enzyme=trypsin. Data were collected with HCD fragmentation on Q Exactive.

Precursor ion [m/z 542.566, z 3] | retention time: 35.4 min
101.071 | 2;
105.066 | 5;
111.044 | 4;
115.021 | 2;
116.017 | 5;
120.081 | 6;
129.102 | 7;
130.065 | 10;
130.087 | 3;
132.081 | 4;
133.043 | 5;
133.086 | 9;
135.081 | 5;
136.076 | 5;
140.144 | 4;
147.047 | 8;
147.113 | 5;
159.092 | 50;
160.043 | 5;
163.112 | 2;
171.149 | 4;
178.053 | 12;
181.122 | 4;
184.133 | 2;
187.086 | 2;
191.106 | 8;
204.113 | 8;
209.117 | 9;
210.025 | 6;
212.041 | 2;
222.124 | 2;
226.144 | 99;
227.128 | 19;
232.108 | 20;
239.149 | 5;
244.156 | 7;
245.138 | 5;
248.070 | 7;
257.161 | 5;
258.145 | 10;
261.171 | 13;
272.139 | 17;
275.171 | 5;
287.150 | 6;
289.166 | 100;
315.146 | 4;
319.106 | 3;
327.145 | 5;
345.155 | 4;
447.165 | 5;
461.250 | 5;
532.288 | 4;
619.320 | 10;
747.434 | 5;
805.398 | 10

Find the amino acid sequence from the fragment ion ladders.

The precursor ion at m/z 542.566 carries charge 3+, so its neutral mass is 1624.676 Da.

Reading the y ions from the C-terminus, with water plus a proton (19.018) as the start:
y1 147.113: +128.095 = K
y2 275.171: +128.058 = Q
y3 461.250: +186.079 = W
y4 532.288: +71.038 = A
y5 619.320: +87.032 = S
y6 805.398: +186.078 = W
Last y -> MH+ (whole peptide): 820.29 = a gap, not read here

The b series goes from the N-terminus, and its starting value is a proton (1.007):
b2 248.070: +247.063 = perhaps C(+57.02) + S (order unknown)
b3 319.106: +71.036 = A
b4 447.165: +128.059 = Q

Across the two ladders, b 447.165 to the complement of y 805.398: 374.13 = a gap, not read here

Partial sequence: [247.063 Da]AQ[374.13 Da]WSAWQK.

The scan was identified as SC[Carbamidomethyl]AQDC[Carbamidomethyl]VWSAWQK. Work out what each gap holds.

Gap 247.063 -> SC[Carbamidomethyl] (247.063)
Gap 374.13 -> DC[Carbamidomethyl]V (374.126)
Total: 1624.676 Da calculated, 1624.676 Da from the precursor.

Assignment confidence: confident, 99%
Identified fragments: Q immonium = 101.071; y1-H2O+ = 129.102; y1-NH3+ = 130.087; C(cam) immonium = 133.043; y1+ = 147.113; W immonium = 159.092; b2+ = 248.070; y2-H2O+ = 257.161; y2-NH3+ = 258.145; y2+ = 275.171; b3+ = 319.106; WSA-H2O internal = 327.145; WSA internal = 345.155; b4+ = 447.165; y3+ = 461.250; y4+ = 532.288; y5+ = 619.320; y6+ = 805.398